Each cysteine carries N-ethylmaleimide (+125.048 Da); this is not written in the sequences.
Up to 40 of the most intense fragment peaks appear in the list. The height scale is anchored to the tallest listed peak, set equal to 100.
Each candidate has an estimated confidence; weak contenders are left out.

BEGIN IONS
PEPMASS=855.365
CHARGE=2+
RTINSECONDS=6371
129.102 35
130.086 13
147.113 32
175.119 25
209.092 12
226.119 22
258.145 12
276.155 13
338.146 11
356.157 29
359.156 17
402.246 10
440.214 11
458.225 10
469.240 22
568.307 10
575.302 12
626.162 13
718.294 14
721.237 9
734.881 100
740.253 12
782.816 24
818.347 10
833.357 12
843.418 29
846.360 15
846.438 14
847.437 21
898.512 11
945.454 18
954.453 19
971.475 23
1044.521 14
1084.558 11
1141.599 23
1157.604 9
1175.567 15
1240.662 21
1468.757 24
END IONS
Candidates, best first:
* GSVDVDIQGPNGEIEK, carrying an iron(III) ion in place of three protons (+52.911 Da) at an undetermined site (0.90)
From protein: Filamin-A (cher, Q9VEN1); Residues: 287-302
Identified fragments:
| m/z | ion |
|---|---|
| 129.10 | y1-H2O |
| 147.11 | y1 |
| 843.42 | y8 |
| 971.48 | y9 |
| 226.12 | b3-H2O |
| 954.45 | y9-NH3 |
| 359.16 | b4 |
| 846.36 | precursor-H2O++ |
| 276.16 | y2 |
| 130.09 | y1-NH3 |
| 626.16 | b6 |
| 258.15 | y2-H2O |
| 575.30 | y5 |
| 440.21 | b5-H2O |
| 1084.56 | y10 |
| 458.23 | b5 |
| 818.35 | y15-NH3++ |
| 721.24 | b7-H2O |

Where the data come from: Organism: Drosophila melanogaster. Experimental condition: strain: S2R+; material: cells; genotype: control knockdown (lacZ dsRNA). Cleavage enzyme: trypsin. Mass spectrometer: Q Exactive Plus. Fragmentation method: HCD.